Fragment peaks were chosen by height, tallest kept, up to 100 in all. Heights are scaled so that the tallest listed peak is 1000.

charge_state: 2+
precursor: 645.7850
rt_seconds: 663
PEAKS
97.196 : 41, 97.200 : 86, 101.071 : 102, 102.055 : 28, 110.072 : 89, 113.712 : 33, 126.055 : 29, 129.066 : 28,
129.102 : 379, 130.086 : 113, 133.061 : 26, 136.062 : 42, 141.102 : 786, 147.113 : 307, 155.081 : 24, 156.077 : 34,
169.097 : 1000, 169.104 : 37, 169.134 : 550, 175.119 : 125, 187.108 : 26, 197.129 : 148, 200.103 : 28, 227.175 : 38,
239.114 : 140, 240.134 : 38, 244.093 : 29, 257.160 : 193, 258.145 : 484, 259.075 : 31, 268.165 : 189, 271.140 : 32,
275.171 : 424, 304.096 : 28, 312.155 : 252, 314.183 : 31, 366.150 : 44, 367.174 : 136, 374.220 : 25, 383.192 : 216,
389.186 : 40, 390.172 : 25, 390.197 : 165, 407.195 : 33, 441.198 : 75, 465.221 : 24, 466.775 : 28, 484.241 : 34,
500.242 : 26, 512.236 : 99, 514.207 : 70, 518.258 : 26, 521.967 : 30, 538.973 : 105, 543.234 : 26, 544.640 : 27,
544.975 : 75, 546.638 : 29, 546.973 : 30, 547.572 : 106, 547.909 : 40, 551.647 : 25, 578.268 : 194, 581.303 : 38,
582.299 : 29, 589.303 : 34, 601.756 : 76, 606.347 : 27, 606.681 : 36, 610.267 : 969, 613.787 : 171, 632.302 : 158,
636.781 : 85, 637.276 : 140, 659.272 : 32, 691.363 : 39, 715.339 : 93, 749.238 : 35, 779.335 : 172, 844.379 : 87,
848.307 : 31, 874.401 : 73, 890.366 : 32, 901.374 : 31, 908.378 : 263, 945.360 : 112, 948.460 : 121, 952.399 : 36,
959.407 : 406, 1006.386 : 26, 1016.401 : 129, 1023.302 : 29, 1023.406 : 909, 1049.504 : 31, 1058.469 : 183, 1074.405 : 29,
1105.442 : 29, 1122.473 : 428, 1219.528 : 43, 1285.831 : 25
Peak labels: y1 +K at 147.113 | y2 +Q at 275.171 | y3 +D at 390.197 | y4 +Q at 518.258 | y5 +N at 632.302 | y6 +M(+15.99) at 779.335 | y6^2 at 390.172 | y7 +E at 908.378 | y8 +D at 1023.406 | y9 +V at 1122.473 | y10 +P at 1219.528 | y10^2 at 610.267 | b2 +AP at 169.097 | b3 +V at 268.165 | b4 +D at 383.192 | b5 +E at 512.236 | b6 +M(+15.99) at 659.272 | b8 +NQ at 901.374 | b9 +D at 1016.401 | y1-18 at 129.102 | y1-17 at 130.086 | y2-18 at 257.160 | y2-17 at 258.145 | y4-18 at 500.242 | y6-64 at 715.339 | y7-64 at 844.379 | y7-18 at 890.366 | y8-64 at 959.407 | y8-17 at 1006.386 | y9-64 at 1058.469 | y9-17 at 1105.442 | y10-64^2 at 578.268 | y10-17^2 at 601.756 | b9-64 at 952.399 | a2 at 141.102 | a5 at 484.241 | precursor-64^2 at 613.787 | precursor-18^2 at 636.781 | precursor-17^2 at 637.276 | PV-28 internal at 169.134 | PV internal at 197.129 | QD internal at 244.093 | PVD internal at 312.155 | PVDE internal at 441.198 | imm. Q at 101.071 | imm. E at 102.055
Interpretation: APVDEM(+15.99)NQDQK
Conf.: very high, 99%
Molecular formula: C51H83N15O22S; Theoretical neutral mass: 1289.5558 Da; Error: -0.3 ppm; Explained intensity: 80%; Protein's organism: Caenorhabditis elegans; Residues whose order the peaks leave open: none

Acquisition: This one is from Caenorhabditis elegans. Sample details: material: whole worms; genotype: wild type; time: day 5 of adulthood; extract: diGly (K-ε-GG) peptide enrichment; treatment: vector RNAi (control). Protein digestion was performed with trypsin. Spectra from Q Exactive HF, fragmentation method HCD.